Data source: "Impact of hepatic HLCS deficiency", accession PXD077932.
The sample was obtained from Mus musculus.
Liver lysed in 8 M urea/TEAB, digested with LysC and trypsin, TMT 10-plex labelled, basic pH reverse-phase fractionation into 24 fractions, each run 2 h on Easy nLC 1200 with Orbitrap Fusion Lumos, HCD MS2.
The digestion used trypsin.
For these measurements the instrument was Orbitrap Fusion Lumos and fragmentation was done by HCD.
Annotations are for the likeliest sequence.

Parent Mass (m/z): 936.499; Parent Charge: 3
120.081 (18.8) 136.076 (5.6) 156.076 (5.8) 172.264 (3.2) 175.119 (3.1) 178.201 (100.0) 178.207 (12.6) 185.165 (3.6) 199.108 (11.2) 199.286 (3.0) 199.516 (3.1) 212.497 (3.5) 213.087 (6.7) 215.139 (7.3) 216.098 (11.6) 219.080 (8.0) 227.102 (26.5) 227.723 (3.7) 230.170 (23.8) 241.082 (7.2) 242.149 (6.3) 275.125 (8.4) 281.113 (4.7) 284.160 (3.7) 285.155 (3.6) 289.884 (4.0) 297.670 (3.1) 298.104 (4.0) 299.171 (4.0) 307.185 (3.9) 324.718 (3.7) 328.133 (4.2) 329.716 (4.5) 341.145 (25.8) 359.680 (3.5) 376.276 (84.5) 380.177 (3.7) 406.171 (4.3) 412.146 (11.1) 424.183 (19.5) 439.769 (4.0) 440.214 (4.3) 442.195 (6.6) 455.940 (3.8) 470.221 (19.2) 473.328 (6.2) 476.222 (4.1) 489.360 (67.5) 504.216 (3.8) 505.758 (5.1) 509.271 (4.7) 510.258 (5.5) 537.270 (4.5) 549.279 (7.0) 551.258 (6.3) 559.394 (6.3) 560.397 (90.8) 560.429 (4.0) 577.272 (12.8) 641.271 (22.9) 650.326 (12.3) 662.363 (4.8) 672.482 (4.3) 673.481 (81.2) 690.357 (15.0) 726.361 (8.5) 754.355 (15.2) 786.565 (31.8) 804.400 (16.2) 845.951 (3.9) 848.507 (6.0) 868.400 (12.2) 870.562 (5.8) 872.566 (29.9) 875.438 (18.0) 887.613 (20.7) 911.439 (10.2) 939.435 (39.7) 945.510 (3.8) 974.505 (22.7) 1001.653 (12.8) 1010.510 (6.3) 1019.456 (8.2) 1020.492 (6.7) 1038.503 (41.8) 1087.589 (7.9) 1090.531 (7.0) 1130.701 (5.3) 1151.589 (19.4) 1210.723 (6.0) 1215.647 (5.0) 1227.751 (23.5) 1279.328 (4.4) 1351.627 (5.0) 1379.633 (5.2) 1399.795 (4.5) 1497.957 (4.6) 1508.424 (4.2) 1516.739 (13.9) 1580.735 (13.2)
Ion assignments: {"376.276": "y1 +K(tmt)", "489.360": "y2 +L", "560.397": "y3 +A", "673.481": "y4 +L", "786.565": "y5 +L", "887.613": "y6 +T", "1001.653": "y7 +N", "1130.701": "y8 +E", "1227.751": "y9 +P", "1399.795": "y11 +GD", "219.080": "b2 +M(ox)A", "504.216": "b5 +AVD", "641.271": "b6 +H", "754.355": "b7 +I", "868.400": "b8 +N", "939.435": "b9 +A", "470.221": "b9++", "1038.503": "b10 +V", "1151.589": "b11 +L", "1580.735": "b15", "1210.723": "y9-NH3", "440.214": "b5-CH4SO", "577.272": "b6-CH4SO", "690.357": "b7-CH4SO", "804.400": "b8-CH4SO", "875.438": "b9-CH4SO", "974.505": "b10-CH4SO", "1020.492": "b10-H2O", "1087.589": "b11-CH4SO", "1215.647": "b12-CH4SO", "1516.739": "b15-CH4SO", "726.361": "a7", "911.439": "a9", "1010.510": "a10", "199.108": "int PE-CO", "213.087": "int DP", "215.139": "int TL", "216.098": "int NT", "227.102": "int PE", "242.149": "int LQ", "285.155": "int NAV", "299.171": "int INA", "341.145": "int PEN", "442.195": "int PENT", "230.170": "tag ion"}
Interpretation: M(ox)AAVDHINAVLQEGDPENTLLALK(tmt) (99%)
Calculated mass: 2806.4738 Da | Matched intensity: 68% | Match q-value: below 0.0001 | Measured neutral mass: 2806.475 Da | Order not shown by the fragments: M1-A2, A3-D5, Q12-E13, G14-D15